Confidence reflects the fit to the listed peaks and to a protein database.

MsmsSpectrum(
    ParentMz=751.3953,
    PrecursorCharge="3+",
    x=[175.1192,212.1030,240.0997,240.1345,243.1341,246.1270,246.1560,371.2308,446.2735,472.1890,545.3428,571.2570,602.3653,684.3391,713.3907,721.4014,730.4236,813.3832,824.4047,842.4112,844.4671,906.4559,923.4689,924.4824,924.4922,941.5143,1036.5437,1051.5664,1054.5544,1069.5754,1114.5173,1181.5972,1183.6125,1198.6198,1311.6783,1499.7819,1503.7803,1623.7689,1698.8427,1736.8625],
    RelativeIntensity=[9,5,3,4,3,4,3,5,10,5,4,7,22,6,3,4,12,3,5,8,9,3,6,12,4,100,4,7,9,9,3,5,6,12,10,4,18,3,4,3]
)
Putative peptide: EKLPDMQVIEQPNQGVSIAR - 99%
Calculated monoisotopic mass: 2251.1631 Da
Mass error: +0.4 ppm
From protein: Glycosyltransferase (HWQ14_04180, A0A7H8UAS3)
Location: 58-77
Protein's organism: Enterobacter cloacae
Order not shown by the fragments: E1-L3, P4-Q7, V8-I9, S17-I18
Peaks accounted for:
y1+	175.1192
int PN	212.1030
b2-H2O+	240.1345
int IE	243.1341
y2+	246.1560
b3+	371.2308
y4+	446.2735
int PDMQ	472.1890
y5+	545.3428
int PDMQV	571.2570
y6+	602.3653
int PDMQVI	684.3391
y7-NH3+	713.3907
y7+	730.4236
b7-H2O+	824.4047
b7+	842.4112
y8+	844.4671
b8-H2O+	923.4689
y9-NH3+	924.4922
y9+	941.5143
b9-H2O+	1036.5437
y10-H2O+	1051.5664
b9+	1054.5544
y10+	1069.5754
y11-NH3+	1181.5972
b10+	1183.6125
y11+	1198.6198
b11+	1311.6783

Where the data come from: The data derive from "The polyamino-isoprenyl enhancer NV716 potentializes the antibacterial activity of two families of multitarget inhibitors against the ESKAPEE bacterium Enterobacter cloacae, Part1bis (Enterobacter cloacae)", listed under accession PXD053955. The biological material was derived from Enterobacter cloacae. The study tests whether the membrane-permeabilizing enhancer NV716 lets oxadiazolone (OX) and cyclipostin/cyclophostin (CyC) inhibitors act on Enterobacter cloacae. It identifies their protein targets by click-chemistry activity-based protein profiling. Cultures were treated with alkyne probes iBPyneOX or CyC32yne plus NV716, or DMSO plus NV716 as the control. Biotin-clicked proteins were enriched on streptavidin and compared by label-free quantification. Conditions of this sample: strain: ATCC 23355; material: cell lysate; extract: streptavidin enrichment of click-labelled proteins. Digestion of the proteins employed trypsin. Tandem mass spectra were obtained on Q Exactive Plus. Fragments with a clear isotope pattern were recalculated as singly charged ions.